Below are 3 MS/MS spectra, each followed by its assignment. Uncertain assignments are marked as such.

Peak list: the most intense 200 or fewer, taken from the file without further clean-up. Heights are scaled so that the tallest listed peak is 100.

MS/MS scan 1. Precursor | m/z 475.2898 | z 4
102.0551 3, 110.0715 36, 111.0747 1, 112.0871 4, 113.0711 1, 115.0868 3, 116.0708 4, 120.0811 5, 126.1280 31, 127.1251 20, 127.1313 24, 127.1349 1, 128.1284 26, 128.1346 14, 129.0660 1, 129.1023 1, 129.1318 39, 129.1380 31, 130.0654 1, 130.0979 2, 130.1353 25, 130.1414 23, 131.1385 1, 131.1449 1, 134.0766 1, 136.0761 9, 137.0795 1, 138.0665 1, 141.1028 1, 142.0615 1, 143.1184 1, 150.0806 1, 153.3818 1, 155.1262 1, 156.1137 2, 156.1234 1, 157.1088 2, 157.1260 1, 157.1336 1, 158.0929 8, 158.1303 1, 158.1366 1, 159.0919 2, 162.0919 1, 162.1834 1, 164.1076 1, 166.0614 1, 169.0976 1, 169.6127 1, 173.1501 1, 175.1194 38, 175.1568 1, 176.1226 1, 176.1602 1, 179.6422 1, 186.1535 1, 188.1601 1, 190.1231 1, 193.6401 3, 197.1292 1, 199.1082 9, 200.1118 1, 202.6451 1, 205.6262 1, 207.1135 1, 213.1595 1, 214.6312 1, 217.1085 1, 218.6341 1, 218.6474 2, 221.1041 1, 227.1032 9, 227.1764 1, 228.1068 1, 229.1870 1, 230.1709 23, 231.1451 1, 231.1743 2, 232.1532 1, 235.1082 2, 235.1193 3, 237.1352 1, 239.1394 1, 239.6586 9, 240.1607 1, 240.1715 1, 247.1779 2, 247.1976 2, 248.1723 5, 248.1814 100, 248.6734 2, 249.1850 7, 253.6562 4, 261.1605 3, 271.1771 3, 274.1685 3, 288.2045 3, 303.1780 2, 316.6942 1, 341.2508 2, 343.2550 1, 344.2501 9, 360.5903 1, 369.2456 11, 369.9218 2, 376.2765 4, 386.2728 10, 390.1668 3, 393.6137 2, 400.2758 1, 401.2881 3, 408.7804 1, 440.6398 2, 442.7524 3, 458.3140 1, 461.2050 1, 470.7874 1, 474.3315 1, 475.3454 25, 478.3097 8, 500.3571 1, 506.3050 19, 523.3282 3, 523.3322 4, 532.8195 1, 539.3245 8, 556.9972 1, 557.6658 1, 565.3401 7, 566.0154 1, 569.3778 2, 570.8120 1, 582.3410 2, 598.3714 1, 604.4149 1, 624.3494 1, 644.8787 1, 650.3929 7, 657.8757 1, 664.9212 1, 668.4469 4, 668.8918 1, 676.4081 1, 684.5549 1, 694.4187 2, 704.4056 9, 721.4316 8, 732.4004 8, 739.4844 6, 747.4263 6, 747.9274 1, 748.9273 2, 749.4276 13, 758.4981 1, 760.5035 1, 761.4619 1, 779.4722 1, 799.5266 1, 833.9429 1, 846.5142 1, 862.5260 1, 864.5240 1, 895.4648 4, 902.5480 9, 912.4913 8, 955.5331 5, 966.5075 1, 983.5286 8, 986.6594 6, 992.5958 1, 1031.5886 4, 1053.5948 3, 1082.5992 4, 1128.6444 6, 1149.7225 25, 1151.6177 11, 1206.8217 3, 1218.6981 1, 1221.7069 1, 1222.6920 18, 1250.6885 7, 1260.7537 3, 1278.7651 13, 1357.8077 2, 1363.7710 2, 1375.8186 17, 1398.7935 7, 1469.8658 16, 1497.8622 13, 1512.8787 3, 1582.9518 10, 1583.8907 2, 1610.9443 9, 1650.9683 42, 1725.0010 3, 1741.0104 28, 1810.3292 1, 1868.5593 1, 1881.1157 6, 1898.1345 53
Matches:
- TEQAK[TMT6plex]ADLARLAIIR - speculative
Peak assignments:
- 175.12: y1 +R
- 288.20: y2 +I
- 401.29: y3 +I
- 1497.86: b12
- 749.43: b12++
- 1610.94: b13 +I
- 862.53: b14++ +I
- 157.11: y1-H2O
- 158.09: y1-NH3
- 271.18: y2-NH3
- 570.81: b9-NH3++
- 1469.87: a12
- 1582.95: a13
- 470.79: prec-H2O++++
- 1898.13: prec
- 102.06: imm. E
- 112.09: imm. R-NH3
- 230.17: cleaved tag
- 126.13: tag reporter
- 127.13: tag reporter
- 127.13: tag reporter
- 127.13: tag reporter
- 128.13: tag reporter
- 128.13: tag reporter
- 129.13: tag reporter
- 129.14: tag reporter
- 130.14: tag reporter
- 130.14: tag reporter
- 131.14: tag reporter
- 131.14: tag reporter
- 176.12: y1 13C
- 231.17: cleaved tag 13C

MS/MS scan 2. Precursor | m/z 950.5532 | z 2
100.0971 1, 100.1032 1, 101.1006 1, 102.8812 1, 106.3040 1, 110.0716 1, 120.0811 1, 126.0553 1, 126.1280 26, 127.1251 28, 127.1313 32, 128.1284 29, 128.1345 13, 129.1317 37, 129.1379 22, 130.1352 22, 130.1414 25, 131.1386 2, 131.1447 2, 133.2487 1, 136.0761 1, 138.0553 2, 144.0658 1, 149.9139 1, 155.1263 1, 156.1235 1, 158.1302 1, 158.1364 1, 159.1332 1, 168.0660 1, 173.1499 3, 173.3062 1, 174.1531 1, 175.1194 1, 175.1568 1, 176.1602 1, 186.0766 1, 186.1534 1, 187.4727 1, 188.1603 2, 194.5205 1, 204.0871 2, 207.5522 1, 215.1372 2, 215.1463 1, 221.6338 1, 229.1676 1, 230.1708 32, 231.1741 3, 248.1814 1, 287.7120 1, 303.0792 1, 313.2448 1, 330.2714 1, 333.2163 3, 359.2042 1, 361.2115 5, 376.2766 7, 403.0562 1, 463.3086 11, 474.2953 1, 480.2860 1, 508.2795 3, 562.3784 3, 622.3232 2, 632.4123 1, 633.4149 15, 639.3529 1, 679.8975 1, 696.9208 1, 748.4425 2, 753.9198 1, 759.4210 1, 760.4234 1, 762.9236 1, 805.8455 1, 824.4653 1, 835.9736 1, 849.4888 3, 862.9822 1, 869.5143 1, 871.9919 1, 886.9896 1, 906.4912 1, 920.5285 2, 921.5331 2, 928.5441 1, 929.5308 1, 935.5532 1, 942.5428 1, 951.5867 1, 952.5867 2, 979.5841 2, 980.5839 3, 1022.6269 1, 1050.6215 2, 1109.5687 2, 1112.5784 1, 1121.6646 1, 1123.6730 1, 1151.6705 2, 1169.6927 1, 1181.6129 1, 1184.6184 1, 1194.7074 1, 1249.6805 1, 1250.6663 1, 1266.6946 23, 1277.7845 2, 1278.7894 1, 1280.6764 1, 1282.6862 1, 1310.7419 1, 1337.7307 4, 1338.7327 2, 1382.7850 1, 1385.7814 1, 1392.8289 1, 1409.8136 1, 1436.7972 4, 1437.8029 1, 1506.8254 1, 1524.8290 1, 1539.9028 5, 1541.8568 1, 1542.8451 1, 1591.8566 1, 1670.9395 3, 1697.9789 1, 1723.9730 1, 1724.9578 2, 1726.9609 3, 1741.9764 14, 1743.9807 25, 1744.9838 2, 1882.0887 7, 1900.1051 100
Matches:
- [TMT6plex]-MFNK[TMT6plex]ATDAVSK[TMT6plex] with an M+1 precursor - firm
Peak assignments:
- 376.28: y1 +K[TMT6plex]
- 463.31: y2 +S
- 562.38: y3 +V
- 633.41: y4 +A
- 748.44: y5 +D
- 849.49: y6 +T
- 920.53: y7 +A
- 1277.78: y8 +K[TMT6plex]
- 361.21: b1 +[TMT6plex]-M
- 508.28: b2 +F
- 622.32: b3 +N
- 979.58: b4 +K[TMT6plex]
- 1050.62: b5 +A
- 1151.67: b6 +T
- 1266.69: b7 +D
- 1337.73: b8 +A
- 1436.80: b9 +V
- 333.22: a1
- 480.29: a2
- 951.59: a4
- 1022.63: a5
- 1123.67: a6
- 120.08: imm. F
- 230.17: cleaved tag
- 126.13: tag reporter
- 127.13: tag reporter
- 127.13: tag reporter
- 128.13: tag reporter
- 128.13: tag reporter
- 129.13: tag reporter
- 129.14: tag reporter
- 130.14: tag reporter
- 130.14: tag reporter
- 131.14: tag reporter
- 131.14: tag reporter
- 231.17: cleaved tag 13C
- 921.53: y7 13C
- 952.59: a4 13C
- 980.58: b4 13C
- 1278.79: y8 13C
- 1338.73: b8 13C
- 1437.80: b9 13C

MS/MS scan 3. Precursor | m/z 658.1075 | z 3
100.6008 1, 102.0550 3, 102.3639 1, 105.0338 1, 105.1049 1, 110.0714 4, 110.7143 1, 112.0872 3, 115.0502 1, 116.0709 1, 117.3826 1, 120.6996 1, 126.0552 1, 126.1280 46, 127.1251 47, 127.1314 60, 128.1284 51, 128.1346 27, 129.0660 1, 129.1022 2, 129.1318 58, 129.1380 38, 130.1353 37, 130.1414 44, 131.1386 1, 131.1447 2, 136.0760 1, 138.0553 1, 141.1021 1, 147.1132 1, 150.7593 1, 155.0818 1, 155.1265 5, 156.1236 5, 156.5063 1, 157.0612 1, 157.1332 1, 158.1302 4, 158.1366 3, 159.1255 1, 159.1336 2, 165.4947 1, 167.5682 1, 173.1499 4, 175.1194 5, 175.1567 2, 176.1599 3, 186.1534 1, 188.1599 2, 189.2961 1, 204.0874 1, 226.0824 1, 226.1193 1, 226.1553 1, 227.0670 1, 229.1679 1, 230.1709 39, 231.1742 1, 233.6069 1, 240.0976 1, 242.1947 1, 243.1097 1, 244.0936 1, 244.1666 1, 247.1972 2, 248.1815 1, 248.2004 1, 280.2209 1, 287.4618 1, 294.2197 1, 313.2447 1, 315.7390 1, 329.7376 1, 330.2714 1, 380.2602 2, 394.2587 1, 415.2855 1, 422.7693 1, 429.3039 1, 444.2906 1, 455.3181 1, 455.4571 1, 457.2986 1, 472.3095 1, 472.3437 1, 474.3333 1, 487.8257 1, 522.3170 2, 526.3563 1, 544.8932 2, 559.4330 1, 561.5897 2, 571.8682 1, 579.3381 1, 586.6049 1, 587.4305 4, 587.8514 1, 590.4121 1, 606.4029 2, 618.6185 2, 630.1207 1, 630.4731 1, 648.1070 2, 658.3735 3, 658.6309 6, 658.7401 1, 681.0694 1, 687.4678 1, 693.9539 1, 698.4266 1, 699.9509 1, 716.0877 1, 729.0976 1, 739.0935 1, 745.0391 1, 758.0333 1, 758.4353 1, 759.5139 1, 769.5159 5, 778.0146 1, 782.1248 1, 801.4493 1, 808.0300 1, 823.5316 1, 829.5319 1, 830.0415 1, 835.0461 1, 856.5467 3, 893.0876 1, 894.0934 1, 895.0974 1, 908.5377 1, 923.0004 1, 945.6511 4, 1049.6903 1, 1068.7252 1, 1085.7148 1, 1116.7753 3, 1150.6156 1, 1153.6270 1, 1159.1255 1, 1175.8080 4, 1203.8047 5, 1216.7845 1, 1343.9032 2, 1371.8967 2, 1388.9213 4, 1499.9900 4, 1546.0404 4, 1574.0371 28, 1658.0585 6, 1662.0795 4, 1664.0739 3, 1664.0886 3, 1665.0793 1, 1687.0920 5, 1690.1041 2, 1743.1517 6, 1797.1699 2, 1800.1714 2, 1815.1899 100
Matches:
- K[TMT6plex]ATK[TMT6plex]SPAK[TMT6plex]PK[TMT6plex] - speculative
- [TMT6plex]-KATK[TMT6plex]SPAK[TMT6plex]PK[TMT6plex] - speculative
Same sequence; the site is what is uncertain.
Peak assignments, taking the likeliest candidate:
- 1085.71: y6
- 808.03: y9++ +ATK[TMT6plex]
- 429.30: b2 +K[TMT6plex]A
- 487.83: b5++ +TK[TMT6plex]S
- 571.87: b7++ +PA
- 1499.99: b8 +K[TMT6plex]
- 455.32: y2-H2O
- 330.27: a1
- 230.17: cleaved tag
- 126.13: tag reporter
- 127.13: tag reporter
- 127.13: tag reporter
- 128.13: tag reporter
- 128.13: tag reporter
- 129.13: tag reporter
- 129.14: tag reporter
- 130.14: tag reporter
- 130.14: tag reporter
- 131.14: tag reporter
- 131.14: tag reporter
- 231.17: cleaved tag 13C

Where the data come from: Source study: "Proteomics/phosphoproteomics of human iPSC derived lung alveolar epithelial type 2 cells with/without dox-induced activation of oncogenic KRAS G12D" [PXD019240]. Sample: Homo sapiens. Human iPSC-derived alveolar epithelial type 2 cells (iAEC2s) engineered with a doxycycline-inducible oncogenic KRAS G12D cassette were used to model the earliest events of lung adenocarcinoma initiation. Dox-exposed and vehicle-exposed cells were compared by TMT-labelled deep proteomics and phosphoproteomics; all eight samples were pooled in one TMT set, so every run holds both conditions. Cleavage enzyme: trypsin. The measurements were made on Q Exactive HF-X. Processing: isotope clusters collapsed and converted to charge 1; other peaks left as measured.